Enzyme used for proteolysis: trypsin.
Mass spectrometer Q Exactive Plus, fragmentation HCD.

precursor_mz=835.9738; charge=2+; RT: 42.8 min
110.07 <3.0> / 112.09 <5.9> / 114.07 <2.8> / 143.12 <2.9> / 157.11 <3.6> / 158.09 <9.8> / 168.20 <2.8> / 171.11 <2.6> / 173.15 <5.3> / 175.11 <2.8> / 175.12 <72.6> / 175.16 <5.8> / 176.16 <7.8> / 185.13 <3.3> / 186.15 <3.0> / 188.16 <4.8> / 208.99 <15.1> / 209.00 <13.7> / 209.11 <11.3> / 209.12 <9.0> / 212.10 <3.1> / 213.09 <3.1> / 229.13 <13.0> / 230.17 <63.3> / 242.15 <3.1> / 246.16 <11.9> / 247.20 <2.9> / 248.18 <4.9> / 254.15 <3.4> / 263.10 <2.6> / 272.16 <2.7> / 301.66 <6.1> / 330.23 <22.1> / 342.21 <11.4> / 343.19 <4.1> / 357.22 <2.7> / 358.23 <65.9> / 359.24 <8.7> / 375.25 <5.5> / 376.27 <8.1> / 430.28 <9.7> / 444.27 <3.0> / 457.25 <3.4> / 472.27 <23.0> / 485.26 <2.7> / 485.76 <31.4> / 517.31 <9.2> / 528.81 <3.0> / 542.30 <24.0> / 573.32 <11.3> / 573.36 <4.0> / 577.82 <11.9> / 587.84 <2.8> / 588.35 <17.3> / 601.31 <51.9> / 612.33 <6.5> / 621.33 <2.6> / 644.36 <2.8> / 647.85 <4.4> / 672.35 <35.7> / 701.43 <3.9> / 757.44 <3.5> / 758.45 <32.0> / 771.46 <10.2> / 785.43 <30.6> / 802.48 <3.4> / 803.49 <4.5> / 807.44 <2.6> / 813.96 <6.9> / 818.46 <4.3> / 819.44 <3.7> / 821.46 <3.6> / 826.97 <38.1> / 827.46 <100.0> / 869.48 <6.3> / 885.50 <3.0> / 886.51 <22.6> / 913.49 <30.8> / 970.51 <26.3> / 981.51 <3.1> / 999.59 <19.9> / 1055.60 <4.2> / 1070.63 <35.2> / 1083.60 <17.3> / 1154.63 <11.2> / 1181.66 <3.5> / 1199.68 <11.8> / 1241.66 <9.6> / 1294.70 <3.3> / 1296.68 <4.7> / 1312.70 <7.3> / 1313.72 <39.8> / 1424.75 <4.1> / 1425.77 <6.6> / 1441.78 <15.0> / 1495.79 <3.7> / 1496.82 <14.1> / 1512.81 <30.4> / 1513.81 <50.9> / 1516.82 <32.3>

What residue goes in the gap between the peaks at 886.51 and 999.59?
The match is leucine or isoleucine (L/I): gap 113.08, residue mass 113.08.

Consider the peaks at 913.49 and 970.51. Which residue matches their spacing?
The gap comes to 57.02. The residue that fits is glycine (G), residue mass 57.02.

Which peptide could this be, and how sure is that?
(tmt)-QNEALQGIASALAR (confidence 0.99)

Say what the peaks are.
175.12 -> y1 | 246.16 -> y2 | 359.24 -> y3 | 430.28 -> y4 | 517.31 -> y5 | 588.35 -> y6 | 701.43 -> y7 | 758.45 -> y8 | 886.51 -> y9 | 999.59 -> y10 | 1070.63 -> y11 | 1199.68 -> y12 | 1313.72 -> y13 | 358.23 -> b1 | 472.27 -> b2 | 601.31 -> b3 | 672.35 -> b4 | 785.43 -> b5 | 913.49 -> b6 | 970.51 -> b7 | 1083.60 -> b8 | 1154.63 -> b9 | 1241.66 -> b10 | 1312.70 -> b11 | 1496.82 -> b13 | 157.11 -> y1-H2O | 158.09 -> y1-NH3 | 229.13 -> y2-NH3 | 342.21 -> y3-NH3 | 869.48 -> y9-NH3 | 1181.66 -> y12-H2O | 1296.68 -> y13-NH3 | 1294.70 -> b11-H2O | 330.23 -> a1 | 444.27 -> a2 | 573.32 -> a3 | 644.36 -> a4 | 757.44 -> a5 | 885.50 -> a6 | 1055.60 -> a8 | 826.97 -> precursor-H2O++ | 827.46 -> precursor-NH3++ | 143.12 -> int GI-CO | 171.11 -> int GI | 185.13 -> int AL | 242.15 -> int LQ | 254.15 -> int IAS-H2O | 272.16 -> int IAS | 343.19 -> int IASA | 112.09 -> immonium R-NH3 | 230.17 -> intact tag

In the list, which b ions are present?
b1, b2, b3, b4, b5, b6, b7, b8, b9, b10, b11 and b13.